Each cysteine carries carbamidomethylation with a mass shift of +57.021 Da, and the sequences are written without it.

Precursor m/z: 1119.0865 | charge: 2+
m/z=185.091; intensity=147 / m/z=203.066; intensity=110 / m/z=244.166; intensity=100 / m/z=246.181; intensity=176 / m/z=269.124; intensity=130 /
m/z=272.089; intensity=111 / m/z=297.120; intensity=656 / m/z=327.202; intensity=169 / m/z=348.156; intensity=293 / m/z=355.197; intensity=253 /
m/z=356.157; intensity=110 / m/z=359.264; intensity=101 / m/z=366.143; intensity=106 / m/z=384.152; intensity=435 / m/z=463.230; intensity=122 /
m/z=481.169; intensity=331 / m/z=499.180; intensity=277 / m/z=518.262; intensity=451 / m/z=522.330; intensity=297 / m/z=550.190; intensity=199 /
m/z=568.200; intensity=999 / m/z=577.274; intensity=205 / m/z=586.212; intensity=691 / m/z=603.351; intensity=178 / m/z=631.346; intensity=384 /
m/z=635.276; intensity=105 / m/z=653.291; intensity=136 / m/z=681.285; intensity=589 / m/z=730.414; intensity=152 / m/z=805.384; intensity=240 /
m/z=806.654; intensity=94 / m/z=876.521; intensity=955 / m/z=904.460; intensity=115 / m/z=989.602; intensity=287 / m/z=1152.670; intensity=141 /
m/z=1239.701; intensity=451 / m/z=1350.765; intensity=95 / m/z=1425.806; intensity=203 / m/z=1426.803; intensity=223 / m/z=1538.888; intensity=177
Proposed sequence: (pyro)-QNASDSIISVSYLPSGIYIVK
Confidence: 99%
Modifications: cyclisation to pyroglutamate on the N-terminus
Calculated monoisotopic mass: 2236.1627 Da
Precursor mass error: -1.9 ppm
Share of listed intensity explained: 79%
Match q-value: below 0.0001
From protein: Endonuclease I (Fjoh_4723, A5FAQ0)
Protein's organism: Flavobacterium johnsoniae
Stretches of unproven order: Q1-A3, S9-V10, P14-I17, V20-K21
Fragment ions: b6-H2O = 568.200, y8 = 876.521, b6 = 586.212, b3 = 297.120, b7-H2O = 681.285, int PSGIY = 518.262, y11 = 1239.701, b4 = 384.152, int PSGIYI = 631.346, b5-H2O = 481.169, y4 = 522.330, y9 = 989.602, b5 = 499.180, int LPSG = 355.197, y13 13C = 1426.803, y13 = 1425.806, y14 = 1538.888, y2 = 246.181, int PS = 185.091, y10 = 1152.670, a3 = 269.124, int SD = 203.066, a4 = 356.157, b4-H2O = 366.143, y3 = 359.264

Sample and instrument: Sampled organism(s): Flavobacterium johnsoniae UW101. Sample conditions: strain: UW101; extract: SDS-PAGE gel bands, trypsin digest. Proteins were subjected to digestion with trypsin. The data come from Orbitrap Fusion Lumos.